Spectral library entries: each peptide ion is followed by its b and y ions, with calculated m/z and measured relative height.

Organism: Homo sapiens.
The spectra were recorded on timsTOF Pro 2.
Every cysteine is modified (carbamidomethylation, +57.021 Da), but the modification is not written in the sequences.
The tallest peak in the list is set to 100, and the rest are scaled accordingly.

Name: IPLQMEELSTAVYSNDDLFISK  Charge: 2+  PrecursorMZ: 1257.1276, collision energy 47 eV
(494.297, 100)(y4) (1312.682, 72)(b12) (583.327, 63)(b5) (1142.576, 59)(b10) (1041.529, 58)(b9)
(347.229, 54)(y3) (452.287, 54)(b4) (954.496, 46)(b8) (1038.510, 46)(y9) (951.478, 32)(y8)
(841.412, 17)(b7) (607.381, 14)(y5) (1201.573, 14)(y10)

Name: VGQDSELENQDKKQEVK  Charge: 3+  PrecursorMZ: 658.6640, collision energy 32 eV
(937.958, 100)(y16^2) (845.418, 62)(y14^2) (679.867, 46)(y11^2) (909.447, 41)(y15^2) (558.804, 37)(y9^2)
(400.183, 30)(b4) (380.240, 25)(y6^2) (787.905, 25)(y13^2) (1116.601, 24)(y9) (246.181, 22)(y2)
(503.282, 21)(y4) (729.341, 21)(b7) (285.156, 18)(b3) (874.499, 17)(y7) (736.355, 16)(b13^2)
(623.325, 16)(y10^2) (744.389, 16)(y12^2) (800.384, 15)(b14^2) (616.257, 9)(b6) (864.905, 9)(b15^2)
(759.472, 8)(y6) (1002.558, 8)(y8) (631.377, 7)(y5) (1245.643, 4)(y10)

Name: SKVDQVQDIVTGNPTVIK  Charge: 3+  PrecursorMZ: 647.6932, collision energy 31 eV
(728.430, 100)(y7) (829.478, 94)(y8) (928.546, 76)(y9) (556.801, 54)(b10^2) (450.725, 51)(b8^2)
(657.357, 50)(b6) (900.442, 49)(b8) (415.243, 47)(y8^2) (841.441, 44)(b16^2) (393.211, 44)(b7^2)
(557.366, 41)(y5) (460.313, 40)(y4) (741.383, 37)(b14^2) (1013.526, 33)(b9) (607.325, 31)(b11^2)
(1041.630, 31)(y10) (558.288, 16)(b5) (785.415, 15)(b7) (1112.595, 14)(b10) (1156.657, 7)(y11)
(671.409, 7)(y6)

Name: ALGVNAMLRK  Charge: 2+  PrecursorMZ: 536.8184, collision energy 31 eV
(732.419, 100)(y6) (888.508, 70)(y8) (618.376, 18)(y5) (455.261, 16)(b5) (831.487, 14)(y7)
(926.524, 11)(b9) (416.298, 11)(y3) (303.214, 11)(y2) (547.338, 10)(y4) (526.298, 9)(b6)
(242.150, 9)(b3) (657.339, 9)(b7) (770.423, 6)(b8) (1001.592, 4)(y9)

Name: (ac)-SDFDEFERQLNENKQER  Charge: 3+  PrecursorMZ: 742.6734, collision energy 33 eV
(534.717, 100)(b8^2) (860.424, 75)(y13^2) (917.938, 71)(y14^2) (655.288, 70)(b10^2) (657.847, 69)(y10^2)
(917.444, 66)(y7) (560.315, 56)(y4) (392.145, 53)(b3) (803.401, 52)(y6) (722.369, 48)(y11^2)
(636.215, 44)(b5) (674.358, 43)(y5) (795.903, 39)(y12^2) (579.797, 38)(y9^2) (991.472, 38)(y15^2)
(1048.985, 34)(y16^2) (1196.485, 33)(b9) (515.767, 30)(y8^2) (507.172, 11)(b4)

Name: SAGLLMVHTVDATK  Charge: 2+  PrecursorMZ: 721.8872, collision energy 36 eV
(870.468, 100)(y8) (771.400, 96)(y7) (634.341, 86)(y6) (434.225, 80)(y4) (573.307, 74)(b6)
(809.434, 50)(b8) (533.293, 41)(y5) (1114.593, 36)(y10) (1124.577, 14)(b11) (1001.508, 12)(y9)
(1009.550, 12)(b10)